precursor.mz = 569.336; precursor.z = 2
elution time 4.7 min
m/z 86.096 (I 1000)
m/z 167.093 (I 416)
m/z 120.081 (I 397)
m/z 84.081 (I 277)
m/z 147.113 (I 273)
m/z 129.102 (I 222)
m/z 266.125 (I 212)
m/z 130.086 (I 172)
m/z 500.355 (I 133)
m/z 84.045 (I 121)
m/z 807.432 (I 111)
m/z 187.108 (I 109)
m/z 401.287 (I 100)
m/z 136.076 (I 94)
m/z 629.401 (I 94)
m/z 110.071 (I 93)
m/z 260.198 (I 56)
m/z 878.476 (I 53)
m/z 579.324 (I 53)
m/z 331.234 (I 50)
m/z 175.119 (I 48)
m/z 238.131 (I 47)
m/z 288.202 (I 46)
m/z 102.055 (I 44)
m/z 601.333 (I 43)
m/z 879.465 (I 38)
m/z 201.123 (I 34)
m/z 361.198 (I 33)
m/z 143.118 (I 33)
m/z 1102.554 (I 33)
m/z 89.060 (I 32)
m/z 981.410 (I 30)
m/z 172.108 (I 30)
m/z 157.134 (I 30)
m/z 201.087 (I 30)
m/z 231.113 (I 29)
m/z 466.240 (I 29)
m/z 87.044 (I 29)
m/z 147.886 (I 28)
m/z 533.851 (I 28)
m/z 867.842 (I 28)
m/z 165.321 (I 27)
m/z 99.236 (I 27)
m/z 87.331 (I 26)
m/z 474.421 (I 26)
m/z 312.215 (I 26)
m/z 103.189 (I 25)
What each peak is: 147.113 is y1 +K; 260.198 is y2 +L; 331.234 is y3 +A; 266.125 is b2 +(cam)-HA; 466.240 is b4 +LS; 579.324 is b5 +L; 807.432 is b7 +LD; 878.476 is b8 +A; 129.102 is y1-H2O; 130.086 is y1-NH3; 361.198 is b3-H2O; 167.093 is a1; 238.131 is a2; 201.123 is int. LS; 84.081 is immonium K-NH3; 86.096 is immonium L/I; 110.071 is immonium H
Call: (cam)-HALSLLDALK, probability 0.30; else (cam)-HAISLLDALK, probability 0.30; else H(cam)ALSLLDALK, probability 0.10

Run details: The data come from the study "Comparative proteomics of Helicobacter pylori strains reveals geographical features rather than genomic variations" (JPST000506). Protease used: trypsin.